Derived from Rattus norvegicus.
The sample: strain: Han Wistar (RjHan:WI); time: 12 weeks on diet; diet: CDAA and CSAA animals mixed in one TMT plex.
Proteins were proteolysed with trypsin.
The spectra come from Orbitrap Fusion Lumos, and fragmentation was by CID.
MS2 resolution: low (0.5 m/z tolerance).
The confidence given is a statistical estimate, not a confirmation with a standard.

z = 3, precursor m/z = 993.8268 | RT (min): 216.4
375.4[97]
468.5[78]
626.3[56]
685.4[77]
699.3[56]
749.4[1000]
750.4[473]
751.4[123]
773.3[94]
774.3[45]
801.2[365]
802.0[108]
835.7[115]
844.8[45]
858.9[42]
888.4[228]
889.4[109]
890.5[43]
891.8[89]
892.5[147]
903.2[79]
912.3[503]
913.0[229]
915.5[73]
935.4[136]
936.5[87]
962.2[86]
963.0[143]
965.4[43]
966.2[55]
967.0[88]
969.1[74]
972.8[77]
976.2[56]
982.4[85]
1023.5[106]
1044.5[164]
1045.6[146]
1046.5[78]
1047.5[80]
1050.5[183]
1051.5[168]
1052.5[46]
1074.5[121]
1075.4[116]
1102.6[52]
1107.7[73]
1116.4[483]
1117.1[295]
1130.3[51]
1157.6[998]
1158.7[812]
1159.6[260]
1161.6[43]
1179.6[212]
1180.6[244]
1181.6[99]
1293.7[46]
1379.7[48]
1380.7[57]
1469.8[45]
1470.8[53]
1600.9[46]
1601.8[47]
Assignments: y4^2 = 375.4; y5^2 = 468.5; b5 = 699.3; y4 = 749.4; y4 isotope = 750.4; b13^2 = 801.2; b14-18^2 = 835.7; y13^2 = 912.3; b7 = 915.5; y5 = 935.4; y5 isotope = 936.5; b17^2 = 1023.5; b8 = 1044.5; y6 = 1050.5; b18^2 = 1116.4; b9 = 1157.6; b9 isotope = 1158.7; y7-18 = 1161.6; y7 = 1179.6; b21-18^2 = 1293.7; y9 = 1379.7; b12 = 1469.8; b13 = 1600.9; b13 isotope = 1601.8
Best match: [TMT6plex]-GLGLESEELPSQMSIEDWPEM[Oxidation]K[TMT6plex], fairly confident, 90%
Formula: C124[13C]8H209N27[15N]2O44S2
Protein: Alpha-methylacyl-CoA racemase (Amacr, P70473)